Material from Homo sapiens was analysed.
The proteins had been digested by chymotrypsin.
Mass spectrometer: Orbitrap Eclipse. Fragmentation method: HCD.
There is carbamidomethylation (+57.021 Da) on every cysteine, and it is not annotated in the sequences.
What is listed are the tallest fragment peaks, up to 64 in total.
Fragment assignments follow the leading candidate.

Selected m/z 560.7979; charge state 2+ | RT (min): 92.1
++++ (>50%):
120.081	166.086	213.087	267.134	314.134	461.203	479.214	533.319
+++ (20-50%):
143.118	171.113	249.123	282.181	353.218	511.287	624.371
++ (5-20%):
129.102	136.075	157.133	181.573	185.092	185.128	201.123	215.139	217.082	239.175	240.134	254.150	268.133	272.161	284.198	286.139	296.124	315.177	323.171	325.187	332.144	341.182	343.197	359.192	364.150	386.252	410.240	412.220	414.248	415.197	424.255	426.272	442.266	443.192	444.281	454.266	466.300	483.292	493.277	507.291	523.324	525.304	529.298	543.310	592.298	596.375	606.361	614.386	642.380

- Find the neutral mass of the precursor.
  1119.581 Da, where the mass equals 2 times (m/z − 1.00728).

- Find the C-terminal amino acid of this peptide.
  Phenylalanine (F)

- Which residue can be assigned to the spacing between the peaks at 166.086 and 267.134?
  Measured gap 101.048 versus residue mass 101.048: a match to threonine (T).

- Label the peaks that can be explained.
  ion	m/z
y1	166.086
y2	267.134
y4	479.214
y5	592.298
b2	171.113
b3	284.198
b5	442.266
b6	529.298
b7	642.380
y2-18	249.123
y3-18	364.150
y4-18	461.203
b5-18	424.255
b6-18	511.287
b7-18	624.371
a2	143.118
a7	614.386
internal-AL-28	157.133
internal-PD-28	185.092
internal-AL	185.128
internal-SI	201.123
internal-PD	213.087
internal-DT	217.082
internal-LGT-18	254.150
internal-LGT	272.161
internal-PDT-18	296.124
internal-PDT	314.134
internal-ALGT	343.197
internal-LGTS	359.192
imm(F)	120.081

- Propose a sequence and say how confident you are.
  {"VALGTSIPDTF": "99%"}